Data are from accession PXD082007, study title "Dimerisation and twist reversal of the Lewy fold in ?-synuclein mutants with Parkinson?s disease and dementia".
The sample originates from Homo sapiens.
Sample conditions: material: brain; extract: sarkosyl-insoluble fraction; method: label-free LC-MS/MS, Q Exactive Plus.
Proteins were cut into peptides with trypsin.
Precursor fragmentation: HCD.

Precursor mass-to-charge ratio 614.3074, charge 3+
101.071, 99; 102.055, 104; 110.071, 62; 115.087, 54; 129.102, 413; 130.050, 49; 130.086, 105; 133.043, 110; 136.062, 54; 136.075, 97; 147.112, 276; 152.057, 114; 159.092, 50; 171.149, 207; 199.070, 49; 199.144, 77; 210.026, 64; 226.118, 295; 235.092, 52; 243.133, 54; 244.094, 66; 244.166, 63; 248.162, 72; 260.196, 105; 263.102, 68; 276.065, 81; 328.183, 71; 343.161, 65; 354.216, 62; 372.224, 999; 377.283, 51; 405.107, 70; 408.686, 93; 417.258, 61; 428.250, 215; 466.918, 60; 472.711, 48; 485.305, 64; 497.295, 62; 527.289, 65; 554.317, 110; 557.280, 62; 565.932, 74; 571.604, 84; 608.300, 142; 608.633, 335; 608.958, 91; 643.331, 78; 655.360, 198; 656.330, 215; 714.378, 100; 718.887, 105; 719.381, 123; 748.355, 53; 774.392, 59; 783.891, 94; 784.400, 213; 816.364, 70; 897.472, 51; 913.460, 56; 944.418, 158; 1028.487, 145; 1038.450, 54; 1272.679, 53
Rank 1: GDRVVEC(cam)QLETHNRK
Confidence in the match: high
PTMs: carbamidomethylation on C7
Calculated monoisotopic mass: 1839.9010 Da
Precursor error: -0.3 ppm
Backbone bonds with an ion: 9 of 14
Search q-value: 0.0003
Protein: Serine/threonine-protein kinase WNK1 (WNK1, Q9H4A3)
Protein's organism: Homo sapiens
What each peak is: immonium Q (101.07), immonium E (102.06), immonium H (110.07), y1-H2O+ (129.10), y1-NH3+ (130.09), immonium C(cam) (133.04), y1+ (147.11), y5++ (328.18), b7++ (408.69), y3+ (417.26), b8++ (472.71), b5+ (527.29), y4+ (554.32), prec-H2O+++ (608.30), prec-NH3+++ (608.63), y5+ (655.36), b6+ (656.33), y12-NH3++ (748.36), y6+ (784.40), b7+ (816.36), y7+ (897.47), b8+ (944.42)